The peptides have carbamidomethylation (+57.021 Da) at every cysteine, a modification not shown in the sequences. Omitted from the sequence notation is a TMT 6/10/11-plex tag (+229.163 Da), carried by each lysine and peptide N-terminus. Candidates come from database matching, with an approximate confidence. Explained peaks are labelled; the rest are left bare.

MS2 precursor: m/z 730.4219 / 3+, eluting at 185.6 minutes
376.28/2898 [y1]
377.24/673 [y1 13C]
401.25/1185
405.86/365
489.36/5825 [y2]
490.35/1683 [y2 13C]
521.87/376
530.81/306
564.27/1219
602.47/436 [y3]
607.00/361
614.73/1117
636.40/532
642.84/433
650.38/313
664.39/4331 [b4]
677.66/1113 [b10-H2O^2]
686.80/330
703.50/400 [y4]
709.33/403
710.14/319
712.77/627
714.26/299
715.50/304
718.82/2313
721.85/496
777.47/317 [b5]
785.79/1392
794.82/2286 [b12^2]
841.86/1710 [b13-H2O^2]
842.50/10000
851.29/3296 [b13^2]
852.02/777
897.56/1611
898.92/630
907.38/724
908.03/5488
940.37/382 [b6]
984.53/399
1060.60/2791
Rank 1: YALSLYTQTTDTLIK
How sure: 0.99
Close rivals: none
Mass error: +1.9 ppm; Matched intensity: 42%; Cleavages seen: 7 of 14; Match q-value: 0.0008; Protein: Protein unc-13 homolog B (UNC13B, O14795); Taxon: Homo sapiens; Measured neutral mass: 2188.244 Da; Stretches of unproven order: Y1-S4, T7-D11

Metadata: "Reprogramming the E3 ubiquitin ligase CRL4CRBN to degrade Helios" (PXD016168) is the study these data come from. Taxon: Homo sapiens. Urea lysis, reduction/alkylation, methanol/chloroform precipitation, LysC/trypsin digestion, TMT 11-plex labelling, high-pH reversed-phase fractionation into 24 pooled fractions; nanoLC 190 min gradient on Orbitrap Fusion Lumos. The sample: run type: fraction series; strain: Jurkat; material: cells; health: T-cell acute lymphoblastic leukemia cell line; time: 4 hours; tmt channels: vehicle (DMSO) x3, ALV1 1 µM, ALV2 1 µM; fraction: 1. The proteins had been digested by trypsin. Acquired on Orbitrap Fusion Lumos with CID. Fragment tolerance: 0.5 m/z.